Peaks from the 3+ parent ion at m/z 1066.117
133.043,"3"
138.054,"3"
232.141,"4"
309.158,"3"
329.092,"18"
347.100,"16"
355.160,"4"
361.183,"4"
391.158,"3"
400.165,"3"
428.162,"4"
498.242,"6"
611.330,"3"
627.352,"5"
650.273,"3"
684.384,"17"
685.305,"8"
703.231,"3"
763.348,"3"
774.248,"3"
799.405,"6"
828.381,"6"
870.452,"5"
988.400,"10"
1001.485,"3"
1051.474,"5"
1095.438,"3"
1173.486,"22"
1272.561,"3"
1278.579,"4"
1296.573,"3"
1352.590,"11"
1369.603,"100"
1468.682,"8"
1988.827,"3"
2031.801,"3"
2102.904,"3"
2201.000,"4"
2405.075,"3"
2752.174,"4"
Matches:
1. EGC[Carbamidomethyl]VC[Carbamidomethyl]DAGFVLSGDTC[Carbamidomethyl]VPVGQC[Carbamidomethyl]GC[Carbamidomethyl]LHEGR 0.99
Modified residues: carbamidomethylation on C3, carbamidomethylation on C5, carbamidomethylation on C16, carbamidomethylation on C22 and carbamidomethylation on C24; Elemental formula: C128H202N40O46S5; Bond coverage: 15 of 28; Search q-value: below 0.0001; Measured neutral mass: 3195.329 Da; Residues whose order the peaks leave open: E1-C3, V4-A7, G8-F9, S12-C16, G20-Q21, G23-C24, G28-R29
Identified fragments:
1369.603,y12
1173.486,y10
329.092,b3-H2O
347.100,b3
1352.590,y12-NH3
988.400,y8
685.305,y12^2+
1468.682,y13
498.242,y4
828.381,y7
1051.474,y19^2+
428.162,b4-H2O
361.183,y3
232.141,y2
2201.000,y20
1988.827,y18
611.330,y5
1272.561,y11
2405.075,y22
1095.438,b10
133.043,immonium C(cam)
774.248,b7-H2O
703.231,b6-H2O

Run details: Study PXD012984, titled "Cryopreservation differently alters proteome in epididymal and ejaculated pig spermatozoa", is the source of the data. The sample was sourced from Sus scrofa domesticus. Conditions of this sample: material: spermatozoa. The peptides result from digestion with trypsin. Tandem mass spectra were obtained on TripleTOF 5600.